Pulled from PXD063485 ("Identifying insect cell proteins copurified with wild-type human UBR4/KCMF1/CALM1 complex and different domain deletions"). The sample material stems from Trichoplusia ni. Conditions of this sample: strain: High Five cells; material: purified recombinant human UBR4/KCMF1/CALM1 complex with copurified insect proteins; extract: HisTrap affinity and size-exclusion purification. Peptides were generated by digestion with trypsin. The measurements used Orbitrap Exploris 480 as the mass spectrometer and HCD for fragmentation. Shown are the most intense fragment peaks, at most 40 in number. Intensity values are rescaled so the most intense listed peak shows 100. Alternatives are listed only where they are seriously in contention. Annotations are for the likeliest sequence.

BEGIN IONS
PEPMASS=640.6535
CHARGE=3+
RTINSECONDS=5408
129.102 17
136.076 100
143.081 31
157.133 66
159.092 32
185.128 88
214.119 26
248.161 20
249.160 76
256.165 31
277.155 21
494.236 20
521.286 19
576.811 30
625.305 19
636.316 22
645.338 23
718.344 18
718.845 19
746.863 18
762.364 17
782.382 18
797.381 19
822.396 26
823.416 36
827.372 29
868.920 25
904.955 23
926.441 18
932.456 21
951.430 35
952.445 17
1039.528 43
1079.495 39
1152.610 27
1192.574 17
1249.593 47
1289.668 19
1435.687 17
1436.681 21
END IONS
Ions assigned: {"y4": 521.286, "y5 +D": 636.316, "y6 +W": 822.396, "y7 +E": 951.430, "y8 +Q": 1079.495, "y9 +L": 1192.574, "y10 +G": 1249.593, "y10^2": 625.305, "y11 +W": 1435.687, "y11^2": 718.344, "y13^2 +AS": 797.381, "b2 +IA": 185.128, "b3 +A": 256.165, "y1-H2O": 129.102, "a2": 157.133, "int(AA)": 143.081, "int(AAA)": 214.119, "Imm-W": 159.092, "y11^2 iso1": 718.845, "y11 iso1": 1436.681}
Best candidate: IAAAASWGLQEWDSMRK
Confidence: almost certain
Lower-ranked matches: none
Elemental formula: C85H130N24O25S
Monoisotopic mass: 1918.9360 Da
Precursor mass error: +1.4 ppm
Backbone bonds with an ion: 11 of 16
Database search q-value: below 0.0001
Organism: Trichoplusia ni